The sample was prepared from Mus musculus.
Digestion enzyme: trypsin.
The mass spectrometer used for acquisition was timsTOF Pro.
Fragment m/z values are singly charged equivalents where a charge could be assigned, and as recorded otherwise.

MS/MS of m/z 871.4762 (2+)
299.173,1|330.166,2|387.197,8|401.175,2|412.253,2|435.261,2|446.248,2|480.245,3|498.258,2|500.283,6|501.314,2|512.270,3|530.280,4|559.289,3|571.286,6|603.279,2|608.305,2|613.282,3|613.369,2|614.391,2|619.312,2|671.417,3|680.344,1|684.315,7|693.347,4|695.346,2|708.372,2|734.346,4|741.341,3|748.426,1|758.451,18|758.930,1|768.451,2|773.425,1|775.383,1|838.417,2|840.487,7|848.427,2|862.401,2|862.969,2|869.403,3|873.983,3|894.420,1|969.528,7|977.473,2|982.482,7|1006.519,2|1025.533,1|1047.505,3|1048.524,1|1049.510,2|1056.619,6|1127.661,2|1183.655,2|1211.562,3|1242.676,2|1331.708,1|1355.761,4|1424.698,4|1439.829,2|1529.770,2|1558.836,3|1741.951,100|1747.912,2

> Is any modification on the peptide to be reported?
Yes, it is modified: oxidation on M5 and hydroxyisobutyrylation on K6.

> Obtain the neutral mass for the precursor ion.
It comes to 1740.938 Da, via (m/z − 1.00728) × 2.

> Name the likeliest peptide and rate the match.
LANIM(+15.99)K(+86.04)EINLLPDR
Confidence: fairly confident
Not ruled out: n/a

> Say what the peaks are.
y3 +PDR = 387.197, y4 +L = 500.283, y5 +L = 613.369, y7 +IN = 840.487, y8 +E = 969.528, y9 +K(+86.04) = 1183.655, b3 +LAN = 299.173, b4 +I = 412.253, b5 +M(+15.99) = 559.289, b6 +K(+86.04) = 773.425, b10 = 1242.676, b11 +L = 1355.761, p-NH3++ = 862.969, p = 1741.951

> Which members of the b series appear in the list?
b3, b4, b5, b6, b10 and b11.

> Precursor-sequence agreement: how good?
By calculation the m/z is 871.4795, which means an error of -3.8 ppm.

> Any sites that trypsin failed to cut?
None were missed.